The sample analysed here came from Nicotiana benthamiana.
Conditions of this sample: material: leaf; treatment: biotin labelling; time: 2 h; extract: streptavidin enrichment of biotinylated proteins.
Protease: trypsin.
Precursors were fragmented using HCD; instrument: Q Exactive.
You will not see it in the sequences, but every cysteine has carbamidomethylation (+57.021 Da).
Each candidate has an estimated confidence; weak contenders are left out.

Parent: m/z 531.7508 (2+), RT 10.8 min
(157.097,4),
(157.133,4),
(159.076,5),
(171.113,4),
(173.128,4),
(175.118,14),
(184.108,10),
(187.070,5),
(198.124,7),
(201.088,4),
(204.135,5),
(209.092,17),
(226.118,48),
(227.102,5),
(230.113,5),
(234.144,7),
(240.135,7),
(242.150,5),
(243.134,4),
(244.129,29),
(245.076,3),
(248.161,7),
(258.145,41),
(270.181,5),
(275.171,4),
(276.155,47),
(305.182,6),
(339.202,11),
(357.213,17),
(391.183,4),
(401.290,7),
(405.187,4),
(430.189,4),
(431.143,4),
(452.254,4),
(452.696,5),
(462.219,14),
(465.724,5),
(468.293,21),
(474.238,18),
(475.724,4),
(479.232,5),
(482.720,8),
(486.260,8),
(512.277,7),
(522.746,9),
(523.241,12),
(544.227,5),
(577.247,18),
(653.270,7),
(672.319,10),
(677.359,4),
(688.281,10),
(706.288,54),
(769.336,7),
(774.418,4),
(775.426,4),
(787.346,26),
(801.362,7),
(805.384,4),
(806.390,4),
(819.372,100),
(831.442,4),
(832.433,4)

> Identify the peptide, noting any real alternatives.
DKLEDADEK
Estimated confidence: almost certain, 99%
Other contenders: none close

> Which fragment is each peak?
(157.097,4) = ?,
(157.133,4) = ?,
(159.076,5) = internal-DA-CO,
(171.113,4) = ?,
(173.128,4) = ?,
(175.118,14) = ?,
(184.108,10) = ?,
(187.070,5) = internal-DA,
(198.124,7) = ?,
(201.088,4) = ?,
(204.135,5) = ?,
(209.092,17) = ?,
(226.118,48) = b2-H2O,
(227.102,5) = b2-NH3,
(230.113,5) = ?,
(234.144,7) = ?,
(240.135,7) = ?,
(242.150,5) = ?,
(243.134,4) = internal-LE,
(244.129,29) = b2,
(245.076,3) = internal-ED,
(248.161,7) = ?,
(258.145,41) = y2-H2O,
(270.181,5) = ?,
(275.171,4) = ?,
(276.155,47) = y2,
(305.182,6) = ?,
(339.202,11) = b3-H2O,
(357.213,17) = b3,
(391.183,4) = y3,
(401.290,7) = ?,
(405.187,4) = ?,
(430.189,4) = ?,
(431.143,4) = internal-EDAD,
(452.254,4) = ?,
(452.696,5) = ?,
(462.219,14) = y4,
(465.724,5) = y8-NH3++,
(468.293,21) = ?,
(474.238,18) = y8++,
(475.724,4) = ?,
(479.232,5) = ?,
(482.720,8) = ?,
(486.260,8) = b4,
(512.277,7) = ?,
(522.746,9) = precursor-H2O++,
(523.241,12) = precursor-NH3++,
(544.227,5) = ?,
(577.247,18) = y5,
(653.270,7) = ?,
(672.319,10) = b6,
(677.359,4) = ?,
(688.281,10) = y6-H2O,
(706.288,54) = y6,
(769.336,7) = b7-H2O,
(774.418,4) = ?,
(775.426,4) = ?,
(787.346,26) = b7,
(801.362,7) = y7-H2O,
(805.384,4) = ?,
(806.390,4) = ?,
(819.372,100) = y7,
(831.442,4) = ?,
(832.433,4) = ?

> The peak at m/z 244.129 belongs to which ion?
m/z 244.129 is b2: the first 2 residues (DK), charge 1+.